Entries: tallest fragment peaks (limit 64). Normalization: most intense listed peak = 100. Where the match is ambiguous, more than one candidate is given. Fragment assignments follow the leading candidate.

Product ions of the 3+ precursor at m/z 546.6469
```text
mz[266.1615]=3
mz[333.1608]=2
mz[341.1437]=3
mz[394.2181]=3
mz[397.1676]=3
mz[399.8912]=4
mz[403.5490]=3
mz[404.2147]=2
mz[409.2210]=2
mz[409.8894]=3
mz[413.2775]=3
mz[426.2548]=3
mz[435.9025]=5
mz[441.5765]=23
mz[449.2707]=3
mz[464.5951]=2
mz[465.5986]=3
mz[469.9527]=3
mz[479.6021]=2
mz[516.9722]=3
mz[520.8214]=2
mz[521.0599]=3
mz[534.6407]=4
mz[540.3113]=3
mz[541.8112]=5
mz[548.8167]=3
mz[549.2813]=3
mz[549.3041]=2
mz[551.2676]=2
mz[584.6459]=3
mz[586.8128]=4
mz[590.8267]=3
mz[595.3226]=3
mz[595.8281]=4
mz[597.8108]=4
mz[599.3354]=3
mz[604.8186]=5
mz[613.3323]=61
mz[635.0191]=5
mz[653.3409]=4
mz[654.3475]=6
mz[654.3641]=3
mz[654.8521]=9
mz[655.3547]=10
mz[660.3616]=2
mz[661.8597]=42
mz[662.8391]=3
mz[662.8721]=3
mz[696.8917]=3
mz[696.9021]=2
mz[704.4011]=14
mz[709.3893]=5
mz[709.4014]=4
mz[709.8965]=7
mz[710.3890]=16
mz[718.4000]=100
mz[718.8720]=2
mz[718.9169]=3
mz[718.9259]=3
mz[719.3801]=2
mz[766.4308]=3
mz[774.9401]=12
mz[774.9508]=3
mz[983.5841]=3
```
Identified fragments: 718.4000 = b13^2; 613.3323 = b11^2; 661.8597 = b12^2; 774.9401 = b14^2; 709.8965 = b13-NH3^2; 709.3893 = b13-H2O^2; 604.8186 = b11-NH3^2; 653.3409 = b12-NH3^2; 654.3641 = b6; 341.1437 = internal NEP; 548.8167 = b10^2; 413.2775 = y4; 266.1615 = b2; 766.4308 = b14-NH3^2
Matches: {"KHTSSLKVTNEPILA": "confident, 99%"}
Molecular formula: C72H124N20O23; Monoisotopic mass: 1636.9148 Da; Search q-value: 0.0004; Precursor neutral mass: 1636.919 Da; Stretches of unproven order: K1-H2, T3-L6, K7-N10

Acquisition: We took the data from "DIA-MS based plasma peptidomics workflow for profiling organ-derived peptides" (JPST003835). This sample is of Mus musculus origin. Recorded for this sample: material: liver; extract: endogenous peptide extract. No protease was used to prepare these peptides. Spectra from timsTOF HT.